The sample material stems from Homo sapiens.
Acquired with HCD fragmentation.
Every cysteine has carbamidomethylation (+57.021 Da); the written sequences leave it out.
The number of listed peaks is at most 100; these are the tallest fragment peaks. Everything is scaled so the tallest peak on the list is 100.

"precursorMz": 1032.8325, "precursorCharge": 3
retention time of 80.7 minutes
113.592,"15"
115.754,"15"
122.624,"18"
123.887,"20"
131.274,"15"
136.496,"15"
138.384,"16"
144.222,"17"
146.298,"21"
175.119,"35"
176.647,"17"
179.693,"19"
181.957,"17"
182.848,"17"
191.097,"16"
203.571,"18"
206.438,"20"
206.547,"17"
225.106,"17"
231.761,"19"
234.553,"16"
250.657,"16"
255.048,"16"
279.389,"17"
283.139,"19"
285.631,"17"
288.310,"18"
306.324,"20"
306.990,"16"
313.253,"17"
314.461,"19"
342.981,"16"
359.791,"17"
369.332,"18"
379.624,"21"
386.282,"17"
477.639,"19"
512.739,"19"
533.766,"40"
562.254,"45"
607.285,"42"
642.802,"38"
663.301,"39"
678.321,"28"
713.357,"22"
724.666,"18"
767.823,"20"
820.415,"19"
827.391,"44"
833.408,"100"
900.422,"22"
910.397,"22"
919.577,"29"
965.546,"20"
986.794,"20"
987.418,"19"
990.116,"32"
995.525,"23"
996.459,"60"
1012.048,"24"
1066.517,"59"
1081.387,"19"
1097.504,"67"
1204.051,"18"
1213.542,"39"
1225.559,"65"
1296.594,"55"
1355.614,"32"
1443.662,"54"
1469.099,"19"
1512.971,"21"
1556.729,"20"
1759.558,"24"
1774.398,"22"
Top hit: NNPLHLDYVM[Oxidation]AAANLFAQTYGLTGSQDR
ID confidence: fairly high
Could also be: n/a
Calculated mass: 3095.4771 Da; Intensity explained: 45%; Cleavages seen: 14 of 27; Protein: Ubiquitin-like modifier-activating enzyme 1 (UBA1, P22314); Species: Homo sapiens; Residues the ladder does not order: N1-V9, A13-N14, G21-L22, G24-D27
Ions assigned:
175.119  y1
562.254  y5
663.301  y6
833.408  y8
996.459  y9
1097.504  y10
1225.559  y11
1296.594  y12
1443.662  y13
1556.729  y14
1066.517  b9
533.766  b9(2+)
1213.542  b10
607.285  b10(2+)
642.802  b11(2+)
1355.614  b12
678.321  b12(2+)
827.391  b15(2+)